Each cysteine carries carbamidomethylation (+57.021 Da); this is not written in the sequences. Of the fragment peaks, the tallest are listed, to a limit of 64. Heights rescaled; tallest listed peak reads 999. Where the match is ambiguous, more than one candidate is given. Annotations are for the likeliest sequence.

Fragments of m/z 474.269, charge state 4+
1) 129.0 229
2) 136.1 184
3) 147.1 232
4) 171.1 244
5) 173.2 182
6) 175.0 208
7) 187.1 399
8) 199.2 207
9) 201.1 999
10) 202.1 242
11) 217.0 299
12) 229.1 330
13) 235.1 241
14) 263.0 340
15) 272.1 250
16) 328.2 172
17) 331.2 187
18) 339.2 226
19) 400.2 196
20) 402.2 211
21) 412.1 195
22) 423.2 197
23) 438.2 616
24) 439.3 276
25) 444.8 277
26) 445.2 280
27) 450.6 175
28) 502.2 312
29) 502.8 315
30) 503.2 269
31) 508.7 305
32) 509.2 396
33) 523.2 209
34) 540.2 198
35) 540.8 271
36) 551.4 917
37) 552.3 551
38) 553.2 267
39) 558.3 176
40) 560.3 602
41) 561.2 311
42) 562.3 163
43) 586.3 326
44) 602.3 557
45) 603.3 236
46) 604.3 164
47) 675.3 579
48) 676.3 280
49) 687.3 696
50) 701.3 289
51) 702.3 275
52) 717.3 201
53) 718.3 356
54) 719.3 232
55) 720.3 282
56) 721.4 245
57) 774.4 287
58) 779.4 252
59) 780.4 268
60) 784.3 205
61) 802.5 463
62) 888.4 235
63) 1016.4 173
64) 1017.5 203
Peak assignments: 147.1: y1 | 400.2: y3 | 438.2: b4 | 444.8: y7²⁺ | 509.2: y9²⁺ | 551.4: b5 | 558.3: y10²⁺ | 560.3: y4 | 675.3: y5 | 676.3: y5 M+1 | 774.4: y6 | 779.4: b7 | 888.4: y7 | 1016.4: y9
Candidate: KPVLILDVGANVDCRPK, probability 0.99
Chemical formula: C83H144N24O24S | Bonds covered: 10 of 16 | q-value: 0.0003 | Source protein: Phosphate acyltransferase (plsX, Q114K1) | Location: 140-156 | Precursor neutral mass: 1893.047 Da

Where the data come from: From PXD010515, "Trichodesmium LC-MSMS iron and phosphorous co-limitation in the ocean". Sample species: Trichodesmium erythraeum IMS101. Conditions of this sample: strain: IMS101. The protease used was trypsin. Instrument used: Orbitrap Fusion. Fragment masses are of low resolution, good to about 0.5 m/z.